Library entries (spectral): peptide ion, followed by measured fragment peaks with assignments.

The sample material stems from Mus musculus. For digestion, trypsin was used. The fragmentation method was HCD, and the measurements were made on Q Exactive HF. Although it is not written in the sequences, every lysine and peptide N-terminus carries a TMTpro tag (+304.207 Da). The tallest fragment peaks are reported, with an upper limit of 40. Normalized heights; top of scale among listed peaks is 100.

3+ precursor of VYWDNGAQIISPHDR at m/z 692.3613
101.072		18 Imm-Q
110.072		16 Imm-H
136.076		11 Imm-Y
159.092		28 Imm-W
172.072		10 int NG
175.119		56 y1
200.104		7 int AQ
214.155		8
230.078		9 int DN
230.171		7
235.119		19 int PH
253.094		8 int HD
262.633		9 y4++
287.099		9 int DNG
290.146		9 y2
305.215		10 tag ion
350.147		7 int PHD
367.173		8
376.289		15 a1
404.284		84 b1
410.179		11 y3-NH3
427.206		7 y3
507.232		17 y4-NH3
511.258		7
520.264		51
524.259		43 y4
539.353		8 a2
567.348		100 b2
611.291		64 y5
724.376		83 y6
725.433		9 a3
739.397		11
753.428		23 b3
837.460		42 y7
868.455		42 b4
948.492		14 y8-NH3
965.520		28 y8
982.499		9 b5
1039.520		17 b6
1110.558		15 b7
Probability correct: 99%

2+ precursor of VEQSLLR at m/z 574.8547
110.072		7
112.088		4 Imm-R-NH3
156.114		4
158.093		8 y1-NH3
175.120		53 y1
230.171		5
271.177		9 y2-NH3
287.114		4
288.204		5 y2
305.215		5 tag ion
315.110		4
327.131		4
376.289		4 a1
401.289		4 y3
404.284		13 b1
440.215		5
444.153		6
451.322		5
488.321		5 y4
533.328		12 b2
616.380		22 y5
661.388		12 b3
730.410		10 b4-H2O
745.423		9 y6
748.420		24 b4
833.510		4 a5
843.493		6 b5-H2O
861.504		13 b5
916.527		6
969.545		4
970.537		23
975.553		4
976.556		5
986.567		16
987.564		86
988.564		100
992.577		22
993.581		34
1015.557		4
1016.560		6
Probability correct: 99%

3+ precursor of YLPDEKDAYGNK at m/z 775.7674
175.120		13
230.171		90
232.177		12
233.181		24
305.215		52 tag ion
388.288		23
433.274		46
440.284		27 a1
451.321		36 y1
468.279		90 b1
508.343		14
553.369		13 a2
565.365		13 y2
581.363		68 b2
622.386		37 y3
735.412		22 b7++
737.893		17
743.445		19
747.404		14
762.408		13
766.933		13 y8++
785.451		21 y4
793.444		23 b4
833.447		16
856.488		34 y5
872.974		31 y10++
889.462		12 int PDEKD
954.473		14
971.516		12 y6
1082.590		14
1085.091		21
1117.545		17
1245.597		12
1320.640		17
1388.669		23
1389.666		29
1392.677		54
1393.680		74
1394.684		100
2015.055		12
Probability correct: 90%

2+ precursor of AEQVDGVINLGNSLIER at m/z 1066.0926
175.119		23 y1
230.171		7
305.215		10 tag ion
348.257		9 a1
376.252		16 b1
477.301		5 a2
502.274		5
505.296		18 b2
508.344		6
530.331		5 y4
617.364		5 y5
633.355		23 b3
704.429		5 a4
732.424		11 b4
788.428		10 y7
847.451		26 b5
901.514		8 y8
904.472		15 b6
975.545		7 a7
998.530		6 y9-NH3
1003.542		17 b7
1015.556		16 y9
1057.083		8 precursor-H2O++
1116.626		6 b8
1128.641		16 y10
1230.668		7 b9
1284.730		100 y12
1399.758		22 y13
1498.827		9 y14
1626.888		9 y15
1755.926		9 y16
1826.965		6
1953.010		6
1957.023		5
1959.028		6
1969.036		8
1970.038		12
1971.036		24
1974.043		13
1976.059		17
Probability correct: 99%